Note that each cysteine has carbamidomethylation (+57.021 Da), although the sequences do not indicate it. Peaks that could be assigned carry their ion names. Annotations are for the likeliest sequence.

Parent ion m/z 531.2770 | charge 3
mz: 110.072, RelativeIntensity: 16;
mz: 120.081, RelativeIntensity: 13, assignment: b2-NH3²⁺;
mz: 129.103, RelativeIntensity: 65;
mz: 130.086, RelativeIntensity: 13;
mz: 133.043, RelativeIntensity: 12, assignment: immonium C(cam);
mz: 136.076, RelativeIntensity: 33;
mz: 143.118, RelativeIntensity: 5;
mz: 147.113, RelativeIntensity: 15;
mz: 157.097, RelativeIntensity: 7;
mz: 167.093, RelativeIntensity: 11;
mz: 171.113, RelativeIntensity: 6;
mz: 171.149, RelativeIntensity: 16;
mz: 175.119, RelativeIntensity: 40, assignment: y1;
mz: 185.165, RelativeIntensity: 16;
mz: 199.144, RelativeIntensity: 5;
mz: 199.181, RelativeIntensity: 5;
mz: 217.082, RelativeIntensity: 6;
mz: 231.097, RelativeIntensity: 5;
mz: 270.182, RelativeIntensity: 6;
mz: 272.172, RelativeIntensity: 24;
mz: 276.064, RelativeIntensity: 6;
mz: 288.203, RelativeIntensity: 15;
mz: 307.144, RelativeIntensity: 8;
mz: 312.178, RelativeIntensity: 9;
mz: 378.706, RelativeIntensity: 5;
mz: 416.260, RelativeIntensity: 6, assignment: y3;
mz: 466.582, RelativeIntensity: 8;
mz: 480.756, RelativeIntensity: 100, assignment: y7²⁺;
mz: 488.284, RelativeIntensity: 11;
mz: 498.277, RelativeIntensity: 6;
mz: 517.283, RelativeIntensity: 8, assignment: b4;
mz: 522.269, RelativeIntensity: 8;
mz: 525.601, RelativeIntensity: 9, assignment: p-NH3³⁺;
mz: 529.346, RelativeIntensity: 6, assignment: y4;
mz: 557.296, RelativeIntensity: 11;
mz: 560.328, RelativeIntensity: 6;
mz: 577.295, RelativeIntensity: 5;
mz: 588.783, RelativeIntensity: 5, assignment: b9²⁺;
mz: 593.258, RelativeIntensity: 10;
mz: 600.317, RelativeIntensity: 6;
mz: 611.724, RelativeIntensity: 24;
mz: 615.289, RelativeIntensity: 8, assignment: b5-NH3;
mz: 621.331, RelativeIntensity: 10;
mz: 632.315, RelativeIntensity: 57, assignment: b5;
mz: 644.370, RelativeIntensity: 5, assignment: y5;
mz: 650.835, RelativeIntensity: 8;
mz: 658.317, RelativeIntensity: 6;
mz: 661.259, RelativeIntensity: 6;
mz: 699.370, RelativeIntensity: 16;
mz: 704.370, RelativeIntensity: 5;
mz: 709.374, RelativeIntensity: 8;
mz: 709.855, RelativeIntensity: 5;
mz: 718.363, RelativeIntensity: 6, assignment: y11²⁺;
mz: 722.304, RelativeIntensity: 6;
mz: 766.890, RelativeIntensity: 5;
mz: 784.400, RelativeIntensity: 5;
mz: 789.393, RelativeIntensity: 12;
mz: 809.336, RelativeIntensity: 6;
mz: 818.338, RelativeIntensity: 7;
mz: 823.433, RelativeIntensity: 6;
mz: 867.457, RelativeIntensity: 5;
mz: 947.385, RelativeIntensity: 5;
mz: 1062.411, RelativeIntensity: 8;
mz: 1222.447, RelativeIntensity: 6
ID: RVFNDCRDIIQR
Confidence in the match: near certain
Molecular formula: C66H110N24O20S
Error: +2.7 ppm
Explained intensity: 34%
Bonds covered: 7 of 11
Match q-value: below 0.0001
Observed mass: 1590.809 Da

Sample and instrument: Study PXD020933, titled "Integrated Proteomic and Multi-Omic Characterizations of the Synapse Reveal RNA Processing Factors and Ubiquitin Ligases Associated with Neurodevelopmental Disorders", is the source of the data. Species listed for the study: Homo sapiens and Mus musculus. The sample was digested using trypsin. Acquired on Q Exactive with HCD.